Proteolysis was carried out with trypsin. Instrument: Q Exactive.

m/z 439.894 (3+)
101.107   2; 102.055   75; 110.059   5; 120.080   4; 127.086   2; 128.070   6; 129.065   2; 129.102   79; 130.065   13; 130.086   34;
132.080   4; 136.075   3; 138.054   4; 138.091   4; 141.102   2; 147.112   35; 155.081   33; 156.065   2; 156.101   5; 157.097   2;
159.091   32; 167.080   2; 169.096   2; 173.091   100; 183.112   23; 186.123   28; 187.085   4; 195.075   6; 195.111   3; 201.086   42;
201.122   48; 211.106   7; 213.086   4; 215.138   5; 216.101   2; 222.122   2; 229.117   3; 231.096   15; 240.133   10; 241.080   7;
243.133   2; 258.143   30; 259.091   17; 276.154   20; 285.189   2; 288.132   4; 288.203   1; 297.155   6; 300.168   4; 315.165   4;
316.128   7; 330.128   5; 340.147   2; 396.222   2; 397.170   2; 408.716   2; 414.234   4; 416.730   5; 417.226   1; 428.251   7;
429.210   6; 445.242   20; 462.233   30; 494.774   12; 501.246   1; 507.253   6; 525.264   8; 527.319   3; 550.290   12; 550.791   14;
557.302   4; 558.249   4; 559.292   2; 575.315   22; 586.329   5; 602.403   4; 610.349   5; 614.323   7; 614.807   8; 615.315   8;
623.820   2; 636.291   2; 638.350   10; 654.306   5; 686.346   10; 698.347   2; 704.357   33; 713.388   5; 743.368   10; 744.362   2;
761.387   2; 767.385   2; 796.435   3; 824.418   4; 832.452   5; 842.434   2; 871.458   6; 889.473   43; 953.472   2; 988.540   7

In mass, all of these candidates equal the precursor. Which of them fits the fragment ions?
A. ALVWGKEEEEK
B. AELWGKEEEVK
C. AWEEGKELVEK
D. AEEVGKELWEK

D = AEEVGKELWEK.

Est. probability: 99%
Ions assigned: 101.107: Imm-K | 102.055: Imm-E | 129.102: y1-H2O | 130.086: y1-NH3 | 147.112: y1 | 157.097: internal VG | 159.091: Imm-W | 173.091: a2 | 186.123: internal GK | 201.086: b2 | 201.122: internal EV-CO | 211.106: internal EV-H2O | 215.138: internal EL-CO | 229.117: internal EV | 231.096: internal EE-CO | 241.080: internal EE-H2O | 243.133: internal EL | 258.143: y2-H2O | 259.091: internal EE | 276.154: y2 | 285.189: internal VGK | 288.132: internal WE-CO | 297.155: internal GKE-H2O | 300.168: internal LW | 315.165: internal GKE | 316.128: internal WE | 330.128: b3 | 414.234: internal EVGK | 416.730: y6(2+) | 428.251: internal GKEL | 429.210: internal ELW | 445.242: y7(2+) | 462.233: y3 | 494.774: y8(2+) | 550.290: y9-H2O(2+) | 550.791: y9-H2O(2+)+i | 557.302: y4-H2O | 558.249: internal ELWE | 559.292: y9(2+) | 575.315: y4 | 614.807: y10-H2O(2+) | 615.315: y10-H2O(2+)+i | 623.820: y10(2+) | 686.346: y5-H2O | 704.357: y5 | 832.452: y6 | 871.458: y7-H2O | 889.473: y7 | 988.540: y8